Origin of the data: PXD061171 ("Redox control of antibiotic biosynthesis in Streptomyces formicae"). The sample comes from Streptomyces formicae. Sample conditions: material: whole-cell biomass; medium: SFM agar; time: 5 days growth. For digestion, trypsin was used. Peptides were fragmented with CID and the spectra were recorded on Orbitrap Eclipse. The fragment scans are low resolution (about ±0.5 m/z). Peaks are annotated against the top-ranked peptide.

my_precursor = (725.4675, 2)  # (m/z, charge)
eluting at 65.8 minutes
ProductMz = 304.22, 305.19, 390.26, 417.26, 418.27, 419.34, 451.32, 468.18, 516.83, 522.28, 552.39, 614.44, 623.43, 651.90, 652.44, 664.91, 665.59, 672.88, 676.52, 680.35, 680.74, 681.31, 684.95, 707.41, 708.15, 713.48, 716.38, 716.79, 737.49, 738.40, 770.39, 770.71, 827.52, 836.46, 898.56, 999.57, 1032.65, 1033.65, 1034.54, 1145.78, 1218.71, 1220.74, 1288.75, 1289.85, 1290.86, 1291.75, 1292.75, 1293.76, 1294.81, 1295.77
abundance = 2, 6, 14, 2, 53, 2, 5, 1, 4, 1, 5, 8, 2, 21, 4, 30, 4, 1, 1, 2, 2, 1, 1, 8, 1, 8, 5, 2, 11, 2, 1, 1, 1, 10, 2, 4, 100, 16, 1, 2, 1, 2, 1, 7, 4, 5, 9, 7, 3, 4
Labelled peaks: 451.32 is y1 +K(tmtpro) | 552.39 is y2 +T | 623.43 is y3 +A | 680.35 is y4 +G | 737.49 is y5 +G | 836.46 is y6 +V | 1032.65 is y8 +PV | 516.83 is y8 2+ | 418.27 is b1 +(tmtpro)-I | 614.44 is b3 +PV | 713.48 is b4 +V | 827.52 is b6 +GG | 898.56 is b7 +A | 999.57 is b8 +T | 390.26 is a1 | 716.38 is p-H2O 2+ | 419.34 is b1 13C | 738.40 is y5 13C | 1033.65 is y8 13C
Best candidate: (tmtpro)-IPVVGGATK(tmtpro) 0.99
Calculated monoisotopic mass: 1448.9212 Da
Mass error: -0.5 ppm
Source protein: Putative integral membrane protein (KY5_3728c, A0A291QB64)
Species: Streptomyces formicae